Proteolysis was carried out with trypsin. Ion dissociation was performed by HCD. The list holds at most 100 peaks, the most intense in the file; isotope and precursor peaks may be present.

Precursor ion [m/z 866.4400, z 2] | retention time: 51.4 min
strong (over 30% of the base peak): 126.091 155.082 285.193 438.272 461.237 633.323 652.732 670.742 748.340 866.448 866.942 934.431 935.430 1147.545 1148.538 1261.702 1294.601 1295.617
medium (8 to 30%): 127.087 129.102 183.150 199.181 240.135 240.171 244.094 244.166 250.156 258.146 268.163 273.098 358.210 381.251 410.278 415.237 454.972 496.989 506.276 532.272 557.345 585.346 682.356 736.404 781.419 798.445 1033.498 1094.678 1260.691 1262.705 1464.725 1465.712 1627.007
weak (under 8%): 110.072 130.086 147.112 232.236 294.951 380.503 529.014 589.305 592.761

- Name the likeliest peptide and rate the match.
  GPIK(ac)FNVWDTAGQEK (confidence 0.99)

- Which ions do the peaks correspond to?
  imm(K(ac)-NH3) = 126.091 | a2+ = 127.087 | y1-H2O+ = 129.102 | y1-NH3+ = 130.086 | y1+ = 147.112 | b2+ = 155.082 | a3+ = 240.171 | b3-H2O+ = 250.156 | y2-H2O+ = 258.146 | b3+ = 268.163 | PIK(ac) internal = 381.251 | a4+ = 410.278 | b4+ = 438.272 | y4+ = 461.237 | y5+ = 532.272 | a5+ = 557.345 | b5+ = 585.346 | y6+ = 633.323 | b6-NH3+ = 682.356 | y7+ = 748.340 | b7-NH3+ = 781.419 | b7+ = 798.445 | y8+ = 934.431 | y8+ isotope = 935.430 | y9+ = 1033.498 | y10+ = 1147.545 | y11+ = 1294.601 | y12+ = 1464.725

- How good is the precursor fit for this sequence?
  From the calculated m/z, 866.4387, an error of +1.5 ppm follows.